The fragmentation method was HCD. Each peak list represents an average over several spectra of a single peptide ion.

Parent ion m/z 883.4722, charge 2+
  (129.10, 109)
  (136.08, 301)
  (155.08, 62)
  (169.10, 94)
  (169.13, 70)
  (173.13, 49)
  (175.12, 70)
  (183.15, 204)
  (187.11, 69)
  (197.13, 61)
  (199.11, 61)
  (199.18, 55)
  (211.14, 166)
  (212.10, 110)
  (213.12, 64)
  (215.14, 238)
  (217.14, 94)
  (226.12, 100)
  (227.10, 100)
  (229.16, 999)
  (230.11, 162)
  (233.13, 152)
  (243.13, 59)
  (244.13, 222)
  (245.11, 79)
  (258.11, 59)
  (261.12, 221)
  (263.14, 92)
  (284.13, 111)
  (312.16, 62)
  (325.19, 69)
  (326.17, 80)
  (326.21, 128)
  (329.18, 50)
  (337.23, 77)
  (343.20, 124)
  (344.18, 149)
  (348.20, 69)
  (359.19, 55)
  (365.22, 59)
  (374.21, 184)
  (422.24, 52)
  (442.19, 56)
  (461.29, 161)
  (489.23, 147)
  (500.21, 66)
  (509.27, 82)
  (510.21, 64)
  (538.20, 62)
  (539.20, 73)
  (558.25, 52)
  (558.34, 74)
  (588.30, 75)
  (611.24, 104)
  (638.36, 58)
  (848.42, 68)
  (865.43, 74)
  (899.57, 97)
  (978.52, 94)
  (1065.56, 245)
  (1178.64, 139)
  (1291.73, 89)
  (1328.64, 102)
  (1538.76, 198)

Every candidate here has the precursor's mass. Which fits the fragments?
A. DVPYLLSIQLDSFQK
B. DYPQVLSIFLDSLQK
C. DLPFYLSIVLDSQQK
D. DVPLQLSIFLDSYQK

Option A: DVPYLLSIQLDSFQK. Tally of matched b and y ions: 9 for A, 0 for B, 2 for C and 1 for D.

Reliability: 99%
Identified fragments: y1-H2O (129.10), imm Y (136.08), a2 (187.11), b3 (312.16), y3 (422.24), y4 (509.27), b5 (588.30), y7-NH3 (848.42), y7 (865.43), y8 (978.52), y9 (1065.56), y10 (1178.64), y11 (1291.73)